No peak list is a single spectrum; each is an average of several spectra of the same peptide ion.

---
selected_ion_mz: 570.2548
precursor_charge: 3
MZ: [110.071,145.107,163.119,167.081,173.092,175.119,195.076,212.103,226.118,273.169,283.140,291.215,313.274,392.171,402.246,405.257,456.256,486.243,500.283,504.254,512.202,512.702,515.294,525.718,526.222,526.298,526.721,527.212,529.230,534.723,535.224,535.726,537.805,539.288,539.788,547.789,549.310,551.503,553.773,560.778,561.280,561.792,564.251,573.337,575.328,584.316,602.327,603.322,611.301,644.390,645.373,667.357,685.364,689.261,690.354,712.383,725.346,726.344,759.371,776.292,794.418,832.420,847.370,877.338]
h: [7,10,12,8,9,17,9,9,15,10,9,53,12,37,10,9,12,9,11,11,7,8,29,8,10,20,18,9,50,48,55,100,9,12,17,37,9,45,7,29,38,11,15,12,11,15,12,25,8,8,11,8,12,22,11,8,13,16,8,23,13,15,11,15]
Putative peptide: [iTRAQ4plex]-QIESTETSC[Carbamidomethyl]HGC[Carbamidomethyl]R
Assignment confidence: high, 99%
Mods: an iTRAQ 4-plex tag on the N-terminus, carbamidomethylation on C9 and carbamidomethylation on C12 | Calculated mass: 1707.7427 Da | Matched intensity: 26%
Peak annotations:
529.23  y4
392.17  y3
515.29  b3
776.29  y6
689.26  y5
175.12  y1
564.25  precursor-H2O+++
584.32  b4-H2O
832.42  b6
877.34  y7
685.36  b5-H2O
602.33  b4
145.11  intact tag
273.17  b1
110.07  immonium H
512.20  y4-NH3

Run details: The sample was obtained from Plasmodium falciparum. Acquired with HCD fragmentation.